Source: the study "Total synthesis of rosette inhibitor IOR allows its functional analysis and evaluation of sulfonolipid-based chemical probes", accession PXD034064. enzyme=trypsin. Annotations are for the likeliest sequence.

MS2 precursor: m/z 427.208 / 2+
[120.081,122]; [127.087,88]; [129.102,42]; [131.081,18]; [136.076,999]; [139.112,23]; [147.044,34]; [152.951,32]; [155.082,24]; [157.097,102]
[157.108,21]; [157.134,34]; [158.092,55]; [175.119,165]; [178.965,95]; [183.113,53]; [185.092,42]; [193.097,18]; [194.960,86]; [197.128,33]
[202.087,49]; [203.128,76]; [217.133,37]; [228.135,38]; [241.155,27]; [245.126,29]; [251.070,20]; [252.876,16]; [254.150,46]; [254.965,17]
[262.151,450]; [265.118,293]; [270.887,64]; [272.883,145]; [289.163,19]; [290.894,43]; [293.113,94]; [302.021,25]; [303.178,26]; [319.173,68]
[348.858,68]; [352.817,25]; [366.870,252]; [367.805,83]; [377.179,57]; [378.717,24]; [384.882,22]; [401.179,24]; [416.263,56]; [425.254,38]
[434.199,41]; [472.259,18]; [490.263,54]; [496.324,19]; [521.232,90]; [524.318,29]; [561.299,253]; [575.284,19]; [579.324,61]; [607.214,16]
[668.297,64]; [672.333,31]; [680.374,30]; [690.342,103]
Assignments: 175.119 is y1 +R, 262.151 is y2 +S, 377.179 is y3 +D, 490.263 is y4 +L, 561.299 is y5 +A, 690.342 is y6 +E, 293.113 is b2 +YE, 157.108 is y1-H2O, 158.092 is y1-NH3, 245.126 is y2-NH3, 672.333 is y6-H2O, 265.118 is a2, 136.076 is imm. Y
Candidate peptides:
  YEALDSR, 0.99
Modified residues: none; Chemical formula: C36H56N10O14; Monoisotopic mass: 852.3977 Da; Share of listed intensity explained: 51%; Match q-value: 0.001; Organism: Echinicola pacifica; Precursor neutral mass: 852.401 Da